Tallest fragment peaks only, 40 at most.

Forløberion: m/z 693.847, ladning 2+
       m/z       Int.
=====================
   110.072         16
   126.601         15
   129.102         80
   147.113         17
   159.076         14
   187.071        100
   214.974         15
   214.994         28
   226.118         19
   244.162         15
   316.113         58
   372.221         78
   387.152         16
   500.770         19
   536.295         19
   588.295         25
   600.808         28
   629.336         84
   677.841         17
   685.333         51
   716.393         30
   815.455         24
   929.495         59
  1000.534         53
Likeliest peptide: GEEAANVKSEPQK 99%
Elemental formula: C57H95N17O23 | Explained intensity: 79% | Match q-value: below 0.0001
Assignments:
ion	m/z
y(1) +K	147.113
y(3) +PQ	372.221
y(5) +SE	588.295
y(6) +K	716.393
y(7) +V	815.455
y(8) +N	929.495
y(9) +A	1000.534
y(9)++	500.770
y(10)++ +A	536.295
y(11)++ +E	600.808
b(2) +GE	187.071
b(3) +E	316.113
b(4) +A	387.152
y(1)-H2O	129.102
a(2)	159.076
prec-NH3++	685.333
internal PQ	226.118

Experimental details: Material from Nasonia vitripennis was analysed. Digested with trypsin. Data were collected on Q Exactive HF.